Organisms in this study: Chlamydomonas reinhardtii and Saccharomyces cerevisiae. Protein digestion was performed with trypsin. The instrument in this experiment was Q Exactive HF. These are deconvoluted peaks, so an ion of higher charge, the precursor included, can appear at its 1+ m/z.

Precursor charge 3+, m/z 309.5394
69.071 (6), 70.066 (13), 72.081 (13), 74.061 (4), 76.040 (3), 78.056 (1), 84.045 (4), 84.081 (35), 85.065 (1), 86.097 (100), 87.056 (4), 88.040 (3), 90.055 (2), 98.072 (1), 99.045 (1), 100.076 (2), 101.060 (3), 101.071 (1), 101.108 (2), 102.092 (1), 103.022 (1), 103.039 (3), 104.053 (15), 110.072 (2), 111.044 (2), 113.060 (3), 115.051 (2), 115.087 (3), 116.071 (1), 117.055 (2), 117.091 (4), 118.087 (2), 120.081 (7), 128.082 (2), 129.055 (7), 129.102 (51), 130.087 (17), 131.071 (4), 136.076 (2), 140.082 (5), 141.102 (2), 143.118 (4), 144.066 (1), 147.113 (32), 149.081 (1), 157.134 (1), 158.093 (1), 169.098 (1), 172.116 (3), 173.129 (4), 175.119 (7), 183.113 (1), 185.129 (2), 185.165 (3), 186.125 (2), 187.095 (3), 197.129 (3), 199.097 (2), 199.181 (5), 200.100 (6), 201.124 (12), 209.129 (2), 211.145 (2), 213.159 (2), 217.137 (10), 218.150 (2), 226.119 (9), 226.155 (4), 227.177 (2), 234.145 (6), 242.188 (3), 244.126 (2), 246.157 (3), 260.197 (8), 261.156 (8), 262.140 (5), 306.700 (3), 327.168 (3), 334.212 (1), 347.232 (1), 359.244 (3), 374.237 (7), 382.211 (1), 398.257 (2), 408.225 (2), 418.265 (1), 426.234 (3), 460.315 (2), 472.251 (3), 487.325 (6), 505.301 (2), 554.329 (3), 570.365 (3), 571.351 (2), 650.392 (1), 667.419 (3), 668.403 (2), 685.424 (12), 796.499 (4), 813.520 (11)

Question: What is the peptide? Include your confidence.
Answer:
#1 IKPQTVIK, 0.95

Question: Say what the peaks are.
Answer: y1+ (147.113); y1++ (74.061); y2+ (260.197); y4+ (460.315); y6+ (685.424); y7+ (813.520); b2+ (242.188); b6+ (667.419); b6++ (334.212); y1-H2O+ (129.102); y1-NH3+ (130.087); y5-H2O+ (570.365); y5-NH3+ (571.351); y6-NH3+ (668.403); y7-NH3+ (796.499); y7-H2O++ (398.257); b6-NH3+ (650.392); int TV-CO (173.129); int TV-H2O (183.113); int VI-CO (185.165); int TV (201.124); int VI (213.159); int PQ (226.119); int KP (226.155); int PQT (327.168); int PQTV (426.234); immonium P (70.066); immonium V (72.081); immonium Q-NH3 (84.045); immonium K-NH3 (84.081); immonium L/I (86.097); immonium Q (101.071); immonium K (101.108)

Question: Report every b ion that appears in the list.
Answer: b2 and b6.

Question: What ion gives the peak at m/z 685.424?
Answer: m/z 685.424: y6+, the last 6 residues (PQTVIK), charge 1+.

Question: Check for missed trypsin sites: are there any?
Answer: Missed sites: 0.

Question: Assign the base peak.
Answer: Ion: immonium L/I. m/z: 86.097. Corresponds to the immonium ion of leucine or isoleucine.